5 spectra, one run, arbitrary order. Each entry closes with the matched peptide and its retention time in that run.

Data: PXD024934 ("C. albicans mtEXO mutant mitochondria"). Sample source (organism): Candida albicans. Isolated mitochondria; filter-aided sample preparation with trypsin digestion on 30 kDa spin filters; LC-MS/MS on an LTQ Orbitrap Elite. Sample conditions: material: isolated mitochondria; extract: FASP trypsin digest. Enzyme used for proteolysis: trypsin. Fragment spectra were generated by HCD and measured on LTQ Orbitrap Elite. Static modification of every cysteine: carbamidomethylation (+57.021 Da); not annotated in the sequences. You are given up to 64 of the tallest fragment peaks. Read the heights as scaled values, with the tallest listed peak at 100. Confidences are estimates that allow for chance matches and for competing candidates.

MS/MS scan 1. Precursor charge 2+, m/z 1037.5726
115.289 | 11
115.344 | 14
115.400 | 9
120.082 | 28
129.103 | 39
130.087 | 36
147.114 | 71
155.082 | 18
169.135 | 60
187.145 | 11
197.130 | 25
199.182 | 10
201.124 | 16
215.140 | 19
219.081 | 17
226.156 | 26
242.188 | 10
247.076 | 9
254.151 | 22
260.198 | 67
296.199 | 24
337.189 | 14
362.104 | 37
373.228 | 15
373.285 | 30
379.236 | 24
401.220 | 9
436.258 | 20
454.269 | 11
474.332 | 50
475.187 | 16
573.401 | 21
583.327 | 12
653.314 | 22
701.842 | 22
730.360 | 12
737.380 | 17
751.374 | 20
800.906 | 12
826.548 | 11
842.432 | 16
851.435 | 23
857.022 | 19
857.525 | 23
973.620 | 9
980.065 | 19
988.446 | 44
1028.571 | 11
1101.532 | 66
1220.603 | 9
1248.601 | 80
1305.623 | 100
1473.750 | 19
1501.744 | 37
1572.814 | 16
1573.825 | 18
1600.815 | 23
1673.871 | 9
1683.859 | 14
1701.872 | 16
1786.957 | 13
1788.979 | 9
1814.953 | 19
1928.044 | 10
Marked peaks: y1+ at 147.114, y2+ at 260.198, y3+ at 373.285, y4+ at 474.332, y5+ at 573.401, y8+ at 826.548, y9+ at 973.620, y15++ at 857.022, y17++ at 980.065, b2+ at 247.076, b3+ at 362.104, b4+ at 475.187, b6+ at 730.360, b8+ at 988.446, b9+ at 1101.532, b10+ at 1248.601, b11+ at 1305.623, b11++ at 653.314, b12++ at 701.842, b13+ at 1501.744, b13++ at 751.374, b14+ at 1600.815, b14++ at 800.906, b15+ at 1701.872, b15++ at 851.435, b16+ at 1814.953, b17+ at 1928.044, y1-H2O+ at 129.103, y1-NH3+ at 130.087, y2-H2O+ at 242.188, b15-H2O+ at 1683.859, b15-H2O++ at 842.432, a2+ at 219.081, a10+ at 1220.603, a13+ at 1473.750, a14+ at 1572.814, a15+ at 1673.871, a16+ at 1786.957, prec-H2O++ at 1028.571, internal GP at 155.082, internal PV-CO at 169.135, internal TL-CO at 187.145, internal PV at 197.130, internal VT at 201.124, internal TL at 215.140, internal GPV at 254.151, internal PVV at 296.199, internal FGPV at 401.220, immonium F at 120.082, y15++ 13C at 857.525, a14+ 13C at 1573.825
Shortlist: {"DMDIVREEIFGPVVTLIK": "99%"}
Retention time: 165.0 min

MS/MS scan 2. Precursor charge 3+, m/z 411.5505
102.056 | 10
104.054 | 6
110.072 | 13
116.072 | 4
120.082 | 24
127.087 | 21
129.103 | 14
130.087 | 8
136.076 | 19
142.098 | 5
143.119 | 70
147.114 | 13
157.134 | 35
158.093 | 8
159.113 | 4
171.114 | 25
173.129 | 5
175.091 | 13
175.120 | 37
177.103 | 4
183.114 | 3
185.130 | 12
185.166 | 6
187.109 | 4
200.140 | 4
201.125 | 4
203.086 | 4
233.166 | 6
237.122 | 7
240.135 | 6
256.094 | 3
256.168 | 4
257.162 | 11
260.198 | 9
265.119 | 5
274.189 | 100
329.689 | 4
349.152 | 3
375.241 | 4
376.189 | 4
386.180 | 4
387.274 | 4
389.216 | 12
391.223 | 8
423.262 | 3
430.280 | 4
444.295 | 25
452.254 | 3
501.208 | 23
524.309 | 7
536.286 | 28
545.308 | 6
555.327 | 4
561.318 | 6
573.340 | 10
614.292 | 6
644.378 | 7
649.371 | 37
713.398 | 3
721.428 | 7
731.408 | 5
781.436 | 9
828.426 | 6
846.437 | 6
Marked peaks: y1+ at 175.120, y2+ at 274.189, y3+ at 387.274, y4+ at 444.295, y5+ at 573.340, y7+ at 731.408, y8+ at 846.437, b2+ at 185.130, b3+ at 256.168, y1-NH3+ at 158.093, y2-NH3+ at 257.162, y5-H2O+ at 555.327, y7-H2O+ at 713.398, y8-H2O+ at 828.426, a2+ at 157.134, immonium E at 102.056, immonium M at 104.054
Shortlist: {"AIAMDGTEGLVR": "99%"}
Retention time: 69.1 min

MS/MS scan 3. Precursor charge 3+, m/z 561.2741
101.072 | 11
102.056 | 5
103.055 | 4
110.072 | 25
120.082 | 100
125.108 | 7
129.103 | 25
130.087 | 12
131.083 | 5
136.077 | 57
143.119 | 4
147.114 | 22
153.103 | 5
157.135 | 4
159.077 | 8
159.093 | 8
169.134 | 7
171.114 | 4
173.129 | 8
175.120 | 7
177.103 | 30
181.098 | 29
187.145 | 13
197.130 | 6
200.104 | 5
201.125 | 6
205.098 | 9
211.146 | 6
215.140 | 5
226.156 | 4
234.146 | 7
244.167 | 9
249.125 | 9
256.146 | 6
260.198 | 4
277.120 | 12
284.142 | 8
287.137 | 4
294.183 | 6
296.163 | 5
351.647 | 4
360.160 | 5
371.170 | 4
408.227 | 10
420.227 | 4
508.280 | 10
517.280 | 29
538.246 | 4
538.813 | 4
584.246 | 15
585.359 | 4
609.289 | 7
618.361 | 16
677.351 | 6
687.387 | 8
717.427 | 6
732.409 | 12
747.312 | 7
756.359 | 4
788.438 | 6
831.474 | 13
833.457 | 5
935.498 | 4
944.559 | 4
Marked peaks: y1+ at 147.114, y2+ at 234.146, y3+ at 420.227, y4+ at 517.280, y6+ at 687.387, y7+ at 788.438, y8+ at 935.498, b6+ at 584.246, b7+ at 747.312, y1-H2O+ at 129.103, y1-NH3+ at 130.087, internal TG-CO at 131.083, internal GL-CO at 143.119, internal TG at 159.077, internal GL at 171.114, internal LP at 211.146, internal FT at 249.125, internal PW-CO at 256.146, internal PW at 284.142, immonium H at 110.072, immonium F at 120.082, immonium Y at 136.077, immonium W at 159.093
Shortlist: {"SSHSNAYFTGLPWSK": "99%"}
Retention time: 91.9 min

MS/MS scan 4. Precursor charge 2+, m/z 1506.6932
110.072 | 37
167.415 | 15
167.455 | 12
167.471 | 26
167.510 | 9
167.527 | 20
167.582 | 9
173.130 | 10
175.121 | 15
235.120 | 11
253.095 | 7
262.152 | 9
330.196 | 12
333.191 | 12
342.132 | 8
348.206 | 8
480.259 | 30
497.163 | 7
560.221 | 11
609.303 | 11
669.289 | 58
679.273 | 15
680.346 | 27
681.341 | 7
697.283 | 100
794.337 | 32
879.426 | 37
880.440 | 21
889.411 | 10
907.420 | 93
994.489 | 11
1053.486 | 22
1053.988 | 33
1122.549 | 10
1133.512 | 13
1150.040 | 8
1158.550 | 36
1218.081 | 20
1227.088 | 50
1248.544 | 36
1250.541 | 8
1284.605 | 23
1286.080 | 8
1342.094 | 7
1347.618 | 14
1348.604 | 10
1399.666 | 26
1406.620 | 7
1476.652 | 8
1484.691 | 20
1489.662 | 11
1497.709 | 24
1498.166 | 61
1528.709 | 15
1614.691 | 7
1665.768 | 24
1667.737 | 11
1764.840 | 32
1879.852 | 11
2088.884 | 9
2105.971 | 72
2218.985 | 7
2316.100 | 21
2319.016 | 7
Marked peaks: y1+ at 175.121, y2+ at 262.152, y3+ at 333.191, y4+ at 480.259, y5+ at 609.303, y6+ at 680.346, y8+ at 880.440, y9+ at 994.489, y10+ at 1122.549, y12+ at 1399.666, y13+ at 1528.709, y14+ at 1665.768, y15+ at 1764.840, y16+ at 1879.852, y18+ at 2105.971, y18++ at 1053.486, y20+ at 2316.100, y20++ at 1158.550, y21++ at 1227.088, y22++ at 1284.605, y23++ at 1342.094, y24++ at 1406.620, b5+ at 560.221, b6+ at 697.283, b7+ at 794.337, b8+ at 907.420, b10+ at 1133.512, b11+ at 1248.544, b12+ at 1347.618, b13+ at 1484.691, y20-NH3++ at 1150.040, y21-H2O++ at 1218.081, b6-H2O+ at 679.273, b8-H2O+ at 889.411, a2+ at 173.130, a6+ at 669.289, a8+ at 879.426, prec-NH3++ at 1498.166, internal HP at 235.120, internal DH at 253.095, internal PED at 342.132, internal HPI at 348.206, internal EDDH at 497.163, immonium H at 110.072, y18++ 13C at 1053.988
Shortlist: {"TVEDDHPIPEDVHENYQNTVAEFASR": "99%"}
Retention time: 92.2 min

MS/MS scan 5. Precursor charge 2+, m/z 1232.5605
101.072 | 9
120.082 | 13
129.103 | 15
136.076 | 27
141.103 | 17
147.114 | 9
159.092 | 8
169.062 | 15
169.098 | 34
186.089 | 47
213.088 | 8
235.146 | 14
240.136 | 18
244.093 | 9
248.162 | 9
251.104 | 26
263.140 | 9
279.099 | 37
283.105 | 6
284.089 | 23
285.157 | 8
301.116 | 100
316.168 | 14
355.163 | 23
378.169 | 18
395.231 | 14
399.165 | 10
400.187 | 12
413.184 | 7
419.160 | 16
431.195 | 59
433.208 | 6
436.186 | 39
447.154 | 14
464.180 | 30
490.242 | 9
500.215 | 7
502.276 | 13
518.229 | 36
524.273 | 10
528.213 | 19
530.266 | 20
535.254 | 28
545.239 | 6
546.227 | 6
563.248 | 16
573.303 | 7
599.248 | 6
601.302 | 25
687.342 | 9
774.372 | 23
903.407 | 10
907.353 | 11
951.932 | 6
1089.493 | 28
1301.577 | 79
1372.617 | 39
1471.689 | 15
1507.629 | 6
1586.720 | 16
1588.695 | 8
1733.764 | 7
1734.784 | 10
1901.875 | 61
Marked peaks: y1+ at 147.114, y2+ at 248.162, y3+ at 395.231, y4+ at 524.273, y5+ at 687.342, y6+ at 774.372, y7+ at 903.407, y8+ at 1089.493, y10+ at 1301.577, y11+ at 1372.617, y12+ at 1471.689, y13+ at 1586.720, y14+ at 1733.764, y16+ at 1901.875, b2+ at 186.089, b3+ at 301.116, b4+ at 464.180, b5+ at 563.248, y1-H2O+ at 129.103, b2-NH3+ at 169.062, b3-H2O+ at 283.105, b3-NH3+ at 284.089, b4-NH3+ at 447.154, b5-H2O+ at 545.239, b5-NH3+ at 546.227, a4+ at 436.186, a5+ at 535.254, internal PA-CO at 141.103, internal PA at 169.098, internal PD at 213.088, internal YV-CO at 235.146, internal QD at 244.093, internal SY at 251.104, internal YV at 263.140, internal DY at 279.099, internal PAF at 316.168, internal DYV at 378.169, internal PAFD at 431.195, internal AFDV at 433.208, internal PDWE at 528.213, internal PAFDV at 530.266, internal PAFDVA at 601.302, immonium Q at 101.072, immonium F at 120.082, immonium Y at 136.076, immonium W at 159.092
Shortlist: {"GQDYVPAFDVAPDWESYEFTK": "99%"}
Retention time: 142.5 min